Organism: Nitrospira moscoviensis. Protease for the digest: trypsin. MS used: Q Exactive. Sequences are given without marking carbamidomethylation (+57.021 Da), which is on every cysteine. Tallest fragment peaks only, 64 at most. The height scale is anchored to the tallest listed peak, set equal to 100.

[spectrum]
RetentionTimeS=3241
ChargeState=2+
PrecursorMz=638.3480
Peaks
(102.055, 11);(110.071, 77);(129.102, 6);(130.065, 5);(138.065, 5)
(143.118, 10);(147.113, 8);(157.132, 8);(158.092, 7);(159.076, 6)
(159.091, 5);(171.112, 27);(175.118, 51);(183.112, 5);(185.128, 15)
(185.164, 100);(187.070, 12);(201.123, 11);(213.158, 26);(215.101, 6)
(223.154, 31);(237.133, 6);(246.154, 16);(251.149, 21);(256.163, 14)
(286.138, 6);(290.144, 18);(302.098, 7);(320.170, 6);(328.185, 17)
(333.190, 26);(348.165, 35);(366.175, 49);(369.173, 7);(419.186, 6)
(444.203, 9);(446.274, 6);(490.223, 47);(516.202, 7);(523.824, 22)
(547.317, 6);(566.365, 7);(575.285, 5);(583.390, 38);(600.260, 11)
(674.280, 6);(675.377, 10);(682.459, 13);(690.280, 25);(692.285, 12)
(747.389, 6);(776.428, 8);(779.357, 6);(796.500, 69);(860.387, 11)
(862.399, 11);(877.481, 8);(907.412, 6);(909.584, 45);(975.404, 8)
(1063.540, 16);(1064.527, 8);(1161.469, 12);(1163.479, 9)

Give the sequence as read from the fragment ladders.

At charge 2+, a precursor m/z of 638.3480 gives a neutral mass of 1274.681 Da.

The y-ion series, read from the C-terminus, with a start of 19.018 (water plus a proton):
y1 147.113: +128.095 = K
y2 333.190: +186.077 = W
y3 446.274: +113.084 = L/I
y4 547.317: +101.043 = T
y? 675.377: +128.060 = possibly Q, or A + G
y? 776.428: +101.051 = T
y? 877.481: +101.053 = T
y? 1063.540: +186.059 = possibly A + D, or E + G
Between the last y ion and the whole peptide (MH+): 212.15 = possibly L/I + V

Series: b; read from: N-terminus; start: a proton (1.007):
b2 213.158: +212.151 = possibly L/I + V
b3 328.185: +115.027 = D

From b 328.185, y 877.481 and the neutral mass: 71.03 = A

These singly charged ions give only part of the sequence: {212.151}DATT{128.060}TLWK. L stands for leucine or isoleucine, which have the same mass.

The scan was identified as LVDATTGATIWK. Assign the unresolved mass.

- LV: calculated 212.152, observed 212.151
- GA: calculated 128.059, observed 128.060
Total: 1274.687 Da calculated, 1274.681 Da from the precursor.

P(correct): 0.99
Fragment annotation: y1 (147.113), y2 (333.190), y3 (446.274), y4 (547.317), y6 (675.377), y7 (776.428), y8 (877.481), y10 (1063.540), b2 (213.158), b3 (328.185), y1-H2O (129.102), a2 (185.164), internal VDA (286.138), imm W (159.091)
Apparently also in the isolation window: EVHINVPLVVR, charge 2, m/z 637.88; its peaks: y1 (175.118), b3 (366.175), y5 (583.390), y6 (682.459), y7 (796.500), y8 (909.584)